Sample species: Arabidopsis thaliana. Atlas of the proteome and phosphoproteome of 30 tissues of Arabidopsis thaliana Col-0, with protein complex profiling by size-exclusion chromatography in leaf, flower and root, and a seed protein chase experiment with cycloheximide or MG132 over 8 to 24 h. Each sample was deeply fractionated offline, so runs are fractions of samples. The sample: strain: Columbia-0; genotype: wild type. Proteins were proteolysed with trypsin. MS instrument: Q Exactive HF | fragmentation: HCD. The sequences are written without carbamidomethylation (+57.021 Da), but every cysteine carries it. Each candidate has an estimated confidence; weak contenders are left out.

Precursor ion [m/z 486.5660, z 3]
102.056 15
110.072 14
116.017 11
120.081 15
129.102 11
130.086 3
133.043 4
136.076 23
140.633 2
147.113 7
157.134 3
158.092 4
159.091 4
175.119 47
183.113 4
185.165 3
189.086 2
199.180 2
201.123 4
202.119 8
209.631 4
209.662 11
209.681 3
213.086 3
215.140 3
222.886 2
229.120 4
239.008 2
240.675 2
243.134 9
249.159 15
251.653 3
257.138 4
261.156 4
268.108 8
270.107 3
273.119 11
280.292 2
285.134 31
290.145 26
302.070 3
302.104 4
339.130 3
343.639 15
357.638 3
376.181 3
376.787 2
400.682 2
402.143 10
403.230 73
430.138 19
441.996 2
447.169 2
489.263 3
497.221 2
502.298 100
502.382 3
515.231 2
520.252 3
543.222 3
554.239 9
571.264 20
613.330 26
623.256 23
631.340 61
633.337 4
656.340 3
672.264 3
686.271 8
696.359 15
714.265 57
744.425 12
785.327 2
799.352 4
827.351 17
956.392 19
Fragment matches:
- 175.119: y1
- 290.145: y2
- 403.230: y3
- 202.119: y3²⁺
- 502.298: y4
- 251.653: y4²⁺
- 631.340: y5
- 744.425: y6
- 285.134: b2
- 554.239: b5
- 714.265: b6
- 357.638: b6²⁺
- 827.351: b7
- 956.392: b8
- 158.092: y1-NH3
- 273.119: y2-NH3
- 613.330: y5-H2O
- 257.138: a2
- 686.271: a6
- 799.352: a7
- 201.123: int(EV-CO)
- 213.086: int(PD)
- 215.140: int(LE-CO)
- 229.120: int(EV)
- 243.134: int(LE)
- 270.107: int(PDG)
- 430.138: int(PDGC)
- 543.222: int(PDGCL)
- 672.264: int(PDGCLE)
- 102.056: imm(E)
- 110.072: imm(H)
- 120.081: imm(F)
- 133.043: imm(C(cam))
Match: FHPDGCLEVIDR
How sure: 98%
Calculated mass: 1456.6769 Da | Intensity explained: 71% | Measured neutral mass: 1456.676 Da | Order not fixed by the main ion series: F1-H2, P3-G5